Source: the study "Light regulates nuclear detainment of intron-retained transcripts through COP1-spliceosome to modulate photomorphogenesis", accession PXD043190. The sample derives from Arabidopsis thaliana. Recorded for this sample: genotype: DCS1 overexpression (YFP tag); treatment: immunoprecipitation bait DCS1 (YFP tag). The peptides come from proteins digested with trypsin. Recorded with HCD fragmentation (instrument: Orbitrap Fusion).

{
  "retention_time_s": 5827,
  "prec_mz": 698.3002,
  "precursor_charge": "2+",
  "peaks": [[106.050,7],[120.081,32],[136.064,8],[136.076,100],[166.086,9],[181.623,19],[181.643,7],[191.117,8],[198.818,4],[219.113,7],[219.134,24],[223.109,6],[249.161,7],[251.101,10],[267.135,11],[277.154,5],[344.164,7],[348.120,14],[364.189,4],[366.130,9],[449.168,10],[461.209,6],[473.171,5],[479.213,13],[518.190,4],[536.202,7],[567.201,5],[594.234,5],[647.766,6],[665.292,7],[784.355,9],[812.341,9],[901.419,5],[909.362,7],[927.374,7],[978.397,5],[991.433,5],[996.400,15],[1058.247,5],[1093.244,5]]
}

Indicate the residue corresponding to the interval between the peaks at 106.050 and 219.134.
The step is 113.084; leucine or isoleucine (L/I) has residue mass 113.084 and matches it.

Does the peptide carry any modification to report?
Modifications to report: none.

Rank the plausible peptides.
FADDSYLDSYIS, firm, 99%

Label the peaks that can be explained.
{"136.076": "Y immonium", "120.081": "F immonium", "219.134": "y2+", "996.400": "b9-H2O+", "348.120": "internal DSY-H2O", "479.213": "internal DSYL", "449.168": "b4+", "251.101": "internal SY", "812.341": "b7+", "784.355": "a7+", "366.130": "internal DSY", "191.117": "a2+", "536.202": "b5+", "909.362": "b8-H2O+", "219.113": "b2+", "927.374": "b8+", "106.050": "y1+", "249.161": "internal YL-CO", "223.109": "internal SY-CO", "277.154": "internal YL", "518.190": "b5-H2O+", "364.189": "y3-H2O+"}